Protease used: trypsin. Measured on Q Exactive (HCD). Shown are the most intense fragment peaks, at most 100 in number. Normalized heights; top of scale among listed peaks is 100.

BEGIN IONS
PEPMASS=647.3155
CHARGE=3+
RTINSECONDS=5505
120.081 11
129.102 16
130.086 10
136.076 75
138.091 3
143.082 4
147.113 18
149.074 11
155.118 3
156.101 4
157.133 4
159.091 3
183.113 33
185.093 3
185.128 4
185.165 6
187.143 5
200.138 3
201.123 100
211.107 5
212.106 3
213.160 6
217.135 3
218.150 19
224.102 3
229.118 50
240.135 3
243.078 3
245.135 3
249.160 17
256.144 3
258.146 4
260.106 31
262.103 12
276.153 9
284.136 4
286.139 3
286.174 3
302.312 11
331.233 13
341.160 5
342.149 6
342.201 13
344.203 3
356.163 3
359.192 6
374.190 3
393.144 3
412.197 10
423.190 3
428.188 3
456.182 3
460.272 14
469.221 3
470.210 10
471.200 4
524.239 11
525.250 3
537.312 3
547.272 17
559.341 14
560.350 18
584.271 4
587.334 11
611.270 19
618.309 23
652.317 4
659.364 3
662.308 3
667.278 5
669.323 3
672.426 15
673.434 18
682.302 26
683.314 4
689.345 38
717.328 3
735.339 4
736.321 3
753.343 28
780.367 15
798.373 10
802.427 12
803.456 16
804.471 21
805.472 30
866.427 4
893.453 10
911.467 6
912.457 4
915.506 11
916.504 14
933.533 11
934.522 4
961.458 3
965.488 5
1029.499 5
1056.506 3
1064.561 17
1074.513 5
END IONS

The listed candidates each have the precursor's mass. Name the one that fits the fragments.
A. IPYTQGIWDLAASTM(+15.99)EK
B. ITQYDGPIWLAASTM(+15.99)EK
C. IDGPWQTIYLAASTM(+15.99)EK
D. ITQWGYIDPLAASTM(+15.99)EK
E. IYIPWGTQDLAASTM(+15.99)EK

Answer: C
Matching b and y ions: 11 for A, 9 for B, 14 for C, 9 for D and 9 for E.

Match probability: 90%
Peaks accounted for: 129.102 -> y(1)-H2O, 130.086 -> y(1)-NH3, 136.076 -> immonium Y, 147.113 -> y(1), 159.091 -> immonium W, 201.123 -> a(2), 211.107 -> b(2)-H2O, 229.118 -> b(2), 258.146 -> a(3), 276.153 -> y(2), 286.139 -> b(3), 341.160 -> int GPW, 359.192 -> y(3)-CH4SO, 412.197 -> int PWQ, 423.190 -> y(3), 469.221 -> int GPWQ, 524.239 -> y(4), 547.272 -> y(5)-CH4SO, 611.270 -> y(5), 618.309 -> y(6)-CH4SO, 682.302 -> y(6), 689.345 -> y(7)-CH4SO, 735.339 -> y(7)-H2O, 736.321 -> y(7)-NH3, 753.343 -> y(7), 780.367 -> b(7)-H2O, 798.373 -> b(7), 802.427 -> y(8)-CH4SO, 866.427 -> y(8), 893.453 -> b(8)-H2O, 911.467 -> b(8), 965.488 -> y(9)-CH4SO, 1029.499 -> y(9), 1056.506 -> b(9)-H2O, 1074.513 -> b(9)